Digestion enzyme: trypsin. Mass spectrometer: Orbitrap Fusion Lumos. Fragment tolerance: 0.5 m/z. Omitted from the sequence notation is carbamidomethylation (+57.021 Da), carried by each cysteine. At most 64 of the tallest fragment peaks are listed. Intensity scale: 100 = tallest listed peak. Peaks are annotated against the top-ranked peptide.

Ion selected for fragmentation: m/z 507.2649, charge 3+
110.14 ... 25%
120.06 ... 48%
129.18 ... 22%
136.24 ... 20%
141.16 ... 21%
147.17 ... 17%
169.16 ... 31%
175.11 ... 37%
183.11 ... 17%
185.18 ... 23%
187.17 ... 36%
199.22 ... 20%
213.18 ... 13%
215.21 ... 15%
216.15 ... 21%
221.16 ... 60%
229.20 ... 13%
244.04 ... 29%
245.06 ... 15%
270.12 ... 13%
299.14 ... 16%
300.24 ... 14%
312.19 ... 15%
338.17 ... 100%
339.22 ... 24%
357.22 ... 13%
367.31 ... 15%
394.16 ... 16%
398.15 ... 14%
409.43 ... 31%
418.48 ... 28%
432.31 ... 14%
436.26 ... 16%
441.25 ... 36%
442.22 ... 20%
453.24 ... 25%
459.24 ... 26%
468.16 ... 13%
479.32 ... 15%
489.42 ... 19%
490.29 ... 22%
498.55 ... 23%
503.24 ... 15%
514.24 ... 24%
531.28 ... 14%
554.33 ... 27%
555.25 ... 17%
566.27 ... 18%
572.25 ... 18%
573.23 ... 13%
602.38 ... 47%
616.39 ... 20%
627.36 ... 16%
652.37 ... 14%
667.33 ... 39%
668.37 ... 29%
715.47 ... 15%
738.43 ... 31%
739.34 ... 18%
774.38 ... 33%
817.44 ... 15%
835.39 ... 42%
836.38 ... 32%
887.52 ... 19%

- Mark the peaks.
  175.11: y1
338.17: y2
453.24: y3
566.27: y4
667.33: y5
738.43: y6
835.39: y7
531.28: y9++
244.04: b2
459.24: b4
572.25: b5
216.15: a2
418.48: y7++ or b8-H2O++
739.34: y6 13C

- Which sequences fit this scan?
  #1 NENTLLPATLDYR 99%

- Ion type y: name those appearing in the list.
  y1, y2, y3, y4, y5, y6, y7 and y9.